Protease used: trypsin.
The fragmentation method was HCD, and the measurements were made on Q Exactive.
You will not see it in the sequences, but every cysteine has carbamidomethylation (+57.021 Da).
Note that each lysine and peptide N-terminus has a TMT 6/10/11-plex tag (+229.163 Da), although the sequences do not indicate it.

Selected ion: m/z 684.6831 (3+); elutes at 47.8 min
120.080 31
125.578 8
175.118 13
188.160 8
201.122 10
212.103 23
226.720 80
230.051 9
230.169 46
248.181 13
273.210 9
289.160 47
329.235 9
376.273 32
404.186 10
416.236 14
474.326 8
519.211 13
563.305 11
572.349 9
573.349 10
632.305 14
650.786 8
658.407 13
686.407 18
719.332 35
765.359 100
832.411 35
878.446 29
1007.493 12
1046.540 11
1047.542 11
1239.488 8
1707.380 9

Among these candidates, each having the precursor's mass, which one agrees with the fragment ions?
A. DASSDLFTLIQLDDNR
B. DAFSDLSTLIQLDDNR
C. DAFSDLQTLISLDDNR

C, that is, DAFSDLQTLISLDDNR. b and y ions that find a matching peak: 6 for A, 9 for B and 12 for C.

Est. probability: 0.99
Peak identities: y1 +R 175.118 | y2 +N 289.160 | y3 +D 404.186 | y4 +D 519.211 | y5 +L 632.305 | y6 +S 719.332 | y7 +I 832.411 | y9 +TL 1046.540 | b2 +DA 416.236 | b3 +F 563.305 | b5 +SD 765.359 | b6 +L 878.446 | internal IS 201.122 | Imm-F 120.080 | intact tag 230.169 | y9 isotope 1047.542